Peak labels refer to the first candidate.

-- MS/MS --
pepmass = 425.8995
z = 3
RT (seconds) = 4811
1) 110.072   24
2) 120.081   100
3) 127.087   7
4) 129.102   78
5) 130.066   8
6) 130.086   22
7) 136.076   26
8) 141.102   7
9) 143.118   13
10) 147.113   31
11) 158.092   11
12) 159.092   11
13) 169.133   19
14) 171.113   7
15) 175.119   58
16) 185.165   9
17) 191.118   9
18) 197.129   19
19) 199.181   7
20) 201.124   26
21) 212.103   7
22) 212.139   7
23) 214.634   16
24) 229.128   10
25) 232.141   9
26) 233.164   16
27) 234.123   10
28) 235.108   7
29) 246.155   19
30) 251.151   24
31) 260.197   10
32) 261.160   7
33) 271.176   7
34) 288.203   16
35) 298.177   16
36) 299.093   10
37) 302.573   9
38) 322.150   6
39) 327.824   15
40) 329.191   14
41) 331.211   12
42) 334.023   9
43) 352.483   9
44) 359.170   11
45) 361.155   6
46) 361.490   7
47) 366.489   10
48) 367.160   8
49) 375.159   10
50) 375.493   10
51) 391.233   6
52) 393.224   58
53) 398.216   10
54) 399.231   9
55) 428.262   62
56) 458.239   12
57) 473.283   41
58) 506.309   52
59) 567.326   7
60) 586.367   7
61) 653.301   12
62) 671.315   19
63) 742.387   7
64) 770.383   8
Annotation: 175.119 = y1, 246.155 = y2, 393.224 = y3, 506.309 = y4, 251.151 = b2, 398.216 = b3, 671.315 = b6, 770.383 = b7, 158.092 = y1-17, 229.128 = y2-17, 653.301 = b6-18, 742.387 = a7, 110.072 = imm. H, 120.081 = imm. F
Interpretation: LHFESGVLFAR (99%)
Formula: C60H90N16O15 | Calculated mass: 1274.6772 Da | Precursor mass error: -0.4 ppm | Share of listed intensity explained: 37% | Bond coverage: 7 of 10 | Neutral mass: 1274.677 Da | Residues whose order the peaks leave open: L1-H2, E4-G6

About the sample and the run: The sample was obtained from Tenebrio molitor. Gonad proteins digested to peptides; EASY-nLC 1200 with C18 trap and 15 cm analytical column, 120-min gradient, Q Exactive HF, data-dependent acquisition. Conditions of this sample: material: ovary; time: 1 days post-eclosion. Digestion enzyme: trypsin. Mass spectrometer: Q Exactive HF. Fragmentation method: HCD.